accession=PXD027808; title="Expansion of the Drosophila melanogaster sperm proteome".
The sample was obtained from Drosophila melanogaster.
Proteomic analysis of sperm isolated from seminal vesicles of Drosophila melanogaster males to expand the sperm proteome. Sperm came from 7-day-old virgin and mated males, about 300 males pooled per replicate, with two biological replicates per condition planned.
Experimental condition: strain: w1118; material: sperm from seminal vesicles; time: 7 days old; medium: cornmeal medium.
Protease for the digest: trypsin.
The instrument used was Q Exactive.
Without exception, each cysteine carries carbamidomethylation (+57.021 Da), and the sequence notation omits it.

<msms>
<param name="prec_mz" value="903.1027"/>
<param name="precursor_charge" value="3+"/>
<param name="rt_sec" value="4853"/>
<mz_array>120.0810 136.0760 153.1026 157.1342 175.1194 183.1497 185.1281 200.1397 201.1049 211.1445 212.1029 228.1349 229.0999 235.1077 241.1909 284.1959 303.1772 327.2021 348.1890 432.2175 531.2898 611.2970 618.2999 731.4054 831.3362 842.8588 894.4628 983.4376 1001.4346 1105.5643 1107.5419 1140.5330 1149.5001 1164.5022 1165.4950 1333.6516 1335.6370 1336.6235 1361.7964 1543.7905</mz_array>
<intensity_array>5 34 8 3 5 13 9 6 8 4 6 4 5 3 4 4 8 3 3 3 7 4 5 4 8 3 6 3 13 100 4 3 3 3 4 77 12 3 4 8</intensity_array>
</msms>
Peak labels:
| m/z | ion |
|---|---|
| 175.1194 | y1 +R |
| 303.1772 | y2 +Q |
| 432.2175 | y3 +E |
| 531.2898 | y4 +V |
| 731.4054 | y6 +TV |
| 894.4628 | y7 +Y |
| 1105.5643 | y9 +PN |
| 1333.6516 | y11 +PM |
| 1543.7905 | y13 +PL |
| 831.3362 | b7 |
| 1001.4346 | b9 +IG |
| 1164.5022 | b10 +Y |
| 983.4376 | b9-H2O |
| 183.1497 | int(PL-CO) |
| 201.1049 | int(PM-CO) |
| 211.1445 | int(PL) |
| 212.1029 | int(PN) |
| 229.0999 | int(PM) |
| 136.0760 | Imm-Y |
Likeliest peptide: QIEESDEIGYPLPMPNYTVVEQR
P(correct): 0.99
Modifications: none
Molecular formula: C119H183N29O41S
Calculated mass: 2706.2847 Da
Precursor error: +0.6 ppm
Protein match: Uncharacterized protein, isoform B (Dmel\CG9313, A0A0B4LG18)
Protein positions: 119-141
Species: Drosophila melanogaster
Measured neutral mass: 2706.286 Da
Stretches of unproven order: Q1-E7, I8-G9, P11-L12, P13-M14, P15-N16, T18-V19